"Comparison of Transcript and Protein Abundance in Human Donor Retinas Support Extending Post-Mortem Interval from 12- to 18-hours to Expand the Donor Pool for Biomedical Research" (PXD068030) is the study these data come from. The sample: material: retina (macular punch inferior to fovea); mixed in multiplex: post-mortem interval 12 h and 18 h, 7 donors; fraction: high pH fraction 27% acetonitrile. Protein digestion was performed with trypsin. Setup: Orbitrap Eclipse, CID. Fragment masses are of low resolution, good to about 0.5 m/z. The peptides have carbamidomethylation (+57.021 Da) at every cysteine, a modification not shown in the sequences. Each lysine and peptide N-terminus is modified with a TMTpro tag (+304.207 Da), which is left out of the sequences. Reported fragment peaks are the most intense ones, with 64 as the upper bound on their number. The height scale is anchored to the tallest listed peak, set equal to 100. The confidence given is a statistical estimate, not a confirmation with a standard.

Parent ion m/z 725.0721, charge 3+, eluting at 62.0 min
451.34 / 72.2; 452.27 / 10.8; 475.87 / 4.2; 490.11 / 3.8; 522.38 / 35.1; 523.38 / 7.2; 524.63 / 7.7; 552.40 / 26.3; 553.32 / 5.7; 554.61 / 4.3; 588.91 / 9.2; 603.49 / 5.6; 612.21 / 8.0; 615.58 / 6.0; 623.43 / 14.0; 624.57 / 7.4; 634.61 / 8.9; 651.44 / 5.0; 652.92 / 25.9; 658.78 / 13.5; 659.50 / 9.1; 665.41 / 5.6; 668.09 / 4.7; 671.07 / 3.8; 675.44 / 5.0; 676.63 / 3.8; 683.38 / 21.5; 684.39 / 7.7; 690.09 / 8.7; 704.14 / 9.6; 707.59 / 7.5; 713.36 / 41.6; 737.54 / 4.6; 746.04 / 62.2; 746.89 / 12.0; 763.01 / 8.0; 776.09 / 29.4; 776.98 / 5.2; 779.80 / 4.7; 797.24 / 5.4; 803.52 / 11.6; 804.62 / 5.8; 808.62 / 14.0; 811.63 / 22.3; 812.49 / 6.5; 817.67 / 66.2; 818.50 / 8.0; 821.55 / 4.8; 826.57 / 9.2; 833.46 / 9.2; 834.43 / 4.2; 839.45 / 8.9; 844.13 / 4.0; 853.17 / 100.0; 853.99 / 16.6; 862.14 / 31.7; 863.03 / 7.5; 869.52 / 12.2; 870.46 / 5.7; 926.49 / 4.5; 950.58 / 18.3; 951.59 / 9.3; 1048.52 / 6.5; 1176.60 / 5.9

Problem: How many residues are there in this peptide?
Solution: Residue count: 15.

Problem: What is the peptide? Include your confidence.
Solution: ISAVQFPESADTTAK
Confidence: 99%
Alternative assignments: none in contention

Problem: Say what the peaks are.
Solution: y1 at 451.34, y2 at 522.38, y3 at 623.43, y5 at 839.45, y9 2+ at 612.21, b4 at 675.44, b5 at 803.52, b6 at 950.58, b8 at 1176.60, b8 2+ at 588.91, b12 2+ at 776.09, b14 2+ at 862.14, y5-H2O at 821.55, y14-H2O 2+ at 869.52, b13-H2O 2+ at 817.67, b14-H2O 2+ at 853.17, y1 isotope at 452.27, y2 isotope at 523.38, y3 isotope at 624.57, b5 isotope at 804.62, b6 isotope at 951.59

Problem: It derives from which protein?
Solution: cGMP-inhibited 3',5'-cyclic phosphodiesterase 3A (PDE3A, Q14432), residues 542 to 556.

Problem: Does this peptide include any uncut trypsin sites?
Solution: It has none.